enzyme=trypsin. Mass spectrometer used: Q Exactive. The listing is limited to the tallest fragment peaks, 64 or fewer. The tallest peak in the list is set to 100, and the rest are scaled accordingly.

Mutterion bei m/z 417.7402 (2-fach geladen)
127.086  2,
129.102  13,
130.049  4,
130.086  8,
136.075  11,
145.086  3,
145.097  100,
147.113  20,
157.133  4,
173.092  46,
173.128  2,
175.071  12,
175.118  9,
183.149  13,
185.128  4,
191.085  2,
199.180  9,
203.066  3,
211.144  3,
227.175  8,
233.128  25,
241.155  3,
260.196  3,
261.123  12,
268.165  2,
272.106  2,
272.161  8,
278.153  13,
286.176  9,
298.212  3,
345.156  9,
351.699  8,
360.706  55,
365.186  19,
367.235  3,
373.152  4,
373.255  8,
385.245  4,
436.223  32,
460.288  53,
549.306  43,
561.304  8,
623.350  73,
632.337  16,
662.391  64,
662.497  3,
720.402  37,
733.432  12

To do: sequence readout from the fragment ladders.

Taking the precursor at m/z 417.7402 with its charge of 2+, we get a neutral mass of 833.466 Da.

With water plus a proton (19.018) as the starting point, the y ladder from the C-terminus reads:
y1 147.113: +128.095 = K
y2 278.153: +131.040 = M
y3 365.186: +87.033 = S
y4 436.223: +71.037 = A
y5 549.306: +113.083 = L/I
y6 662.391: +113.085 = L/I
y7 733.432: +71.041 = A
Remainder from the last y ion to MH+: 101.04 = T

The b ladder begins at 1.007 (a proton) and is read from the N-terminus:
b2 173.092: +172.085 = a mass that would fit A + T
b3 286.176: +113.084 = L/I

The assignment is TALLASMK, and calculation gives its mass as 833.468 Da. Caveat: nothing in these steps tells L from I.

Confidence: 0.99
Fragment assignments: a2 = 145.10; y6 = 662.39; b2 = 173.09; y5 = 549.31; y4 = 436.22; y1 = 147.11; y3 = 365.19; y2 = 278.15; y1-18 = 129.10; y2-17 = 261.12; y7 = 733.43; internal-LL-28 = 199.18; b3 = 286.18; y1-17 = 130.09; internal-LL = 227.18; internal-LAS = 272.16; internal-AL = 185.13; internal-AL-28 = 157.13; internal-LLAS = 385.25; internal-ALL = 298.21; b3-18 = 268.17